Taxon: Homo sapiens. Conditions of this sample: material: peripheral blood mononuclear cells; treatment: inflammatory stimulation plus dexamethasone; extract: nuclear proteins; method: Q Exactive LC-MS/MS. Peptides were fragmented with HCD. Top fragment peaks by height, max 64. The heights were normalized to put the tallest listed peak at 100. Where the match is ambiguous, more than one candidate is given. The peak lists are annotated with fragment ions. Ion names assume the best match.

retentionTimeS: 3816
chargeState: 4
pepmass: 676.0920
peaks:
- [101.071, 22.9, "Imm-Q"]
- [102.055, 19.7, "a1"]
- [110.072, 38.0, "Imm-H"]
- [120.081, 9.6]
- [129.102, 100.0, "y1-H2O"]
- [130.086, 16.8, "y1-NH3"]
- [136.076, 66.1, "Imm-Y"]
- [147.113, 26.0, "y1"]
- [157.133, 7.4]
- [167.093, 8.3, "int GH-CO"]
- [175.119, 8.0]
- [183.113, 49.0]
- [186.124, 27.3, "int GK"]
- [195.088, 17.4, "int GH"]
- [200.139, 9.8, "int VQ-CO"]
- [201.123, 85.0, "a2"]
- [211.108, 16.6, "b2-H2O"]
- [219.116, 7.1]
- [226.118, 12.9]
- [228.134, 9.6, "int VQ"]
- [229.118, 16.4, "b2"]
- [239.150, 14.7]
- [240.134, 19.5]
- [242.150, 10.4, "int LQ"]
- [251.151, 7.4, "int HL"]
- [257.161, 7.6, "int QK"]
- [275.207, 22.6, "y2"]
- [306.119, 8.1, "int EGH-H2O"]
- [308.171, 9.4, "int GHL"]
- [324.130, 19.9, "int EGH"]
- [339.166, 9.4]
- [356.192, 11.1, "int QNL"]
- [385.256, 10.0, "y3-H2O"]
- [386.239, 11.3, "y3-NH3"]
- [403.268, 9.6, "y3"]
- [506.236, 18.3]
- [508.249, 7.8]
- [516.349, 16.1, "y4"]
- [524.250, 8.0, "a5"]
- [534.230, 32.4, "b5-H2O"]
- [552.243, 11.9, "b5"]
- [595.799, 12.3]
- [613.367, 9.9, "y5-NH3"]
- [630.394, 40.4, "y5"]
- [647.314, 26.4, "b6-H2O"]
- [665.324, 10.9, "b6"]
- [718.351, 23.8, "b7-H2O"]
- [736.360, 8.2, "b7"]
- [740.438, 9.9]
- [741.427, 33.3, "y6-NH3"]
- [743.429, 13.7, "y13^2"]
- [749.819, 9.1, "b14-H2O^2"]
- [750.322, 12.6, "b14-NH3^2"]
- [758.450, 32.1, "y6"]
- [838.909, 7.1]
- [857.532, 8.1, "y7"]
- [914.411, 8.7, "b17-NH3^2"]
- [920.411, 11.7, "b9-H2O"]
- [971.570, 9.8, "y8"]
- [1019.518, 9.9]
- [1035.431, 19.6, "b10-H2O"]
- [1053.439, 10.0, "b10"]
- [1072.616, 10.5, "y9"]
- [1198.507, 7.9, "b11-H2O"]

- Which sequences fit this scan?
  EVEGHLASDDYGKDLTNVQNLQKK
Reliability: 99%

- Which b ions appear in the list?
  b2, b5, b6, b7 and b10.

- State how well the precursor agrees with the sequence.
  Using the theoretical m/z of 676.0911, one obtains an error of +1.3 ppm.

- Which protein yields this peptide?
  Spectrin alpha chain, non-erythrocytic 1 (SPTAN1, Q13813), residues 696 to 719.

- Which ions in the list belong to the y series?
  y1, y2, y3, y4, y5, y6, y7, y8, y9 and y13.